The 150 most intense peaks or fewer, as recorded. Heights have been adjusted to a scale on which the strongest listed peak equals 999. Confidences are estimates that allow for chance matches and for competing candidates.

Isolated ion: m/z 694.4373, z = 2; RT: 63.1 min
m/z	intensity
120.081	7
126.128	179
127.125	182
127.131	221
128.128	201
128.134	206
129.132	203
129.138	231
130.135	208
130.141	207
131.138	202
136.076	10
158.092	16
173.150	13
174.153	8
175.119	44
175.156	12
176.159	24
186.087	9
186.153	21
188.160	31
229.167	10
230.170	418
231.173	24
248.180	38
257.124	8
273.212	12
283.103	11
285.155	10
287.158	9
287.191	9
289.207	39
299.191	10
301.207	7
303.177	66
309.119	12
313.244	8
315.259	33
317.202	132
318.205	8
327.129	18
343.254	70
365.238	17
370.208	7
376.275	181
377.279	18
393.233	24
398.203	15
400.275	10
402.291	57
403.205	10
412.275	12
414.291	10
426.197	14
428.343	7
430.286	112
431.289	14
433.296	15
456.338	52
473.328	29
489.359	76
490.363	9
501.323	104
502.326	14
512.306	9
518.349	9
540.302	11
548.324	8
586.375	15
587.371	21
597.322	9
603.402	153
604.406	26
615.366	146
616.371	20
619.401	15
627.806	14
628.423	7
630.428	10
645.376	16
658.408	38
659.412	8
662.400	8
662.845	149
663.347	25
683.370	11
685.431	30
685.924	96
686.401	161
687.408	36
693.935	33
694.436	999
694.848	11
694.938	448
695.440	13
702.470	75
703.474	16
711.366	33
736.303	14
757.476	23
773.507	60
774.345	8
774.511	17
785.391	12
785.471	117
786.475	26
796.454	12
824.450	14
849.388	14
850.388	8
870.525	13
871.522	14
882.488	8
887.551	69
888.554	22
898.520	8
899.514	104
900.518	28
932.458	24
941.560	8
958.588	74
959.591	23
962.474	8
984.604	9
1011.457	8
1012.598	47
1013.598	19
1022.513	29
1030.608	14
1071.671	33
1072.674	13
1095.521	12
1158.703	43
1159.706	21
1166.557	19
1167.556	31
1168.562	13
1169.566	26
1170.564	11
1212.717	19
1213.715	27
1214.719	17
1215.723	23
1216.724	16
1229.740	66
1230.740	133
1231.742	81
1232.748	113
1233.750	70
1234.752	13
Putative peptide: (tmt)-SLANAVNLK(tmt) - secure
Chemical formula: C56[13C]8H112N14[15N]2O17
Monoisotopic mass: 1386.8600 Da
Precursor error: +0.0 ppm
Labelled peaks:
376.275  y1
489.359  y2
603.402  y3
702.470  y4
773.507  y5
887.551  y6
958.588  y7
1071.671  y8
317.202  b1
430.286  b2
501.323  b3
615.366  b4
686.401  b5
785.471  b6
899.514  b7
1012.598  b8
586.375  y3-NH3
870.525  y6-NH3
941.560  y7-NH3
412.275  b2-H2O
882.488  b7-NH3
289.207  a1
402.291  a2
473.328  a3
587.371  a4
658.408  a5
757.476  a6
871.522  a7
984.604  a8
685.431  precursor-H2O 2+
685.924  precursor-NH3 2+
694.436  precursor 2+
158.092  int AN-CO
186.087  int AN
257.124  int ANA
285.155  int NAV
370.208  int LANA
230.170  tag ion
126.128  tag reporter
127.125  tag reporter
127.131  tag reporter
128.128  tag reporter
128.134  tag reporter
129.132  tag reporter
129.138  tag reporter
130.135  tag reporter
130.141  tag reporter
131.138  tag reporter
231.173  tag ion M+1
318.205  b1 M+1
377.279  y1 M+1
431.289  b2 M+1
490.363  y2 M+1
502.326  b3 M+1
604.406  y3 M+1
616.371  b4 M+1
659.412  a5 M+1
687.408  b5 M+1
694.938  precursor 2+ M+1
695.440  precursor 2+ M+2
703.474  y4 M+1
774.511  y5 M+1
786.475  b6 M+1
888.554  y6 M+1
900.518  b7 M+1
959.591  y7 M+1
1013.598  b8 M+1
1072.674  y8 M+1

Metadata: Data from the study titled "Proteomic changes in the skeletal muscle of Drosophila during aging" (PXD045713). Species sampled: Drosophila melanogaster. Experimental condition: run type: fraction series; strain: w1118; material: thorax (skeletal muscle), male; mixed conditions: age 1 week and 8 weeks; fraction: 6. Peptides were generated by digestion with trypsin. Precursors were fragmented using HCD; instrument: Orbitrap Fusion.